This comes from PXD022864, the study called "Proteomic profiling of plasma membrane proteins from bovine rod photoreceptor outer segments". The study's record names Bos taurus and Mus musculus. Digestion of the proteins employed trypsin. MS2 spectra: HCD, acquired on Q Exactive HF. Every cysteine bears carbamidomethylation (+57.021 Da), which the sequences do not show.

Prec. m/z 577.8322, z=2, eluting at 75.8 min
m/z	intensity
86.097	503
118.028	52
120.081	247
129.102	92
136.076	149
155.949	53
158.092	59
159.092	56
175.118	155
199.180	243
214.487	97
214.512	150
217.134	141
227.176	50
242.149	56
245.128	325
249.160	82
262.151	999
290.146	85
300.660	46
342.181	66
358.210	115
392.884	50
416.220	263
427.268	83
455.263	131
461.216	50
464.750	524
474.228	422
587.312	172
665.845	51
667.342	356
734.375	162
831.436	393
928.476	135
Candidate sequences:
- LIPPFIPDSR | 99%
PTMs: none; Monoisotopic mass: 1153.6495 Da; Mass error: +0.3 ppm; Share of listed intensity explained: 80%; Cleavages seen: 7 of 9; Species: Mus musculus; Observed mass: 1153.650 Da; Order taken from the database: P7-D8
Peak annotations: 86.097 is L/I immonium, 120.081 is F immonium, 158.092 is y1-17, 175.118 is y1, 199.180 is a2, 227.176 is b2, 245.128 is y2-17, 262.151 is y2, 342.181 is internal PPF, 358.210 is internal PFI, 416.220 is y7^2, 455.263 is internal IPPF, 464.750 is y8^2, 474.228 is y4, 587.312 is y5, 667.342 is internal PPFIPD, 734.375 is y6, 831.436 is y7, 928.476 is y8